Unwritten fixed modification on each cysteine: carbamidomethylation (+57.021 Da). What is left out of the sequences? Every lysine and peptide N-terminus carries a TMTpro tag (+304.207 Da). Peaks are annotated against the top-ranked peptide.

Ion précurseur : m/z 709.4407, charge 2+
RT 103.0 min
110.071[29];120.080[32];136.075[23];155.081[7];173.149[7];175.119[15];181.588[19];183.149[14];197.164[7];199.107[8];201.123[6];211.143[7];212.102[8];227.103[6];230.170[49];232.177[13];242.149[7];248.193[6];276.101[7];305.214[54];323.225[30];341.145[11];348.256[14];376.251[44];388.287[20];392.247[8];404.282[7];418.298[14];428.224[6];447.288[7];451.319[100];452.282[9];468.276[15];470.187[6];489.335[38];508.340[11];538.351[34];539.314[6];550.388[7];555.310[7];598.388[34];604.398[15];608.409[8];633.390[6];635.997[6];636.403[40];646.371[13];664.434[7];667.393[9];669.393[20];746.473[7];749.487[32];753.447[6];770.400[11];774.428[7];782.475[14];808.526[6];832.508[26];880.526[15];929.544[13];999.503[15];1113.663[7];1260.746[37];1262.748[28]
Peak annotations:
- y1, 451.319
- y2, 538.351
- y3, 669.393
- y4, 782.475
- y5, 929.544
- b1, 376.251
- b2, 489.335
- b3, 636.403
- b4, 749.487
- b5, 880.526
- a1, 348.256
- a3, 608.409
- imm F, 120.080
- intact tag, 305.214
First choice: ALFLMSK
Assignment confidence: 0.99
Also possible: n/a
Modified residues: only the fixed ones
Precursor mass error: +0.6 ppm
Share of listed intensity explained: 42%
Backbone bonds with an ion: 6 of 6
Protein match: Mitogen-activated protein kinase kinase kinase kinase 5 (Map4k5, Q8BPM2)
Position in protein: 226-232
Precursor neutral mass: 1416.867 Da

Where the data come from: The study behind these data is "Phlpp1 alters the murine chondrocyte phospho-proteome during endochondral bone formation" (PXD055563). The analysed material came from Mus musculus. Experimental condition: material: chondrocytes; extract: total protein (unenriched); fraction: 06. Proteolytic enzyme: trypsin. Instrument | Orbitrap Fusion Lumos.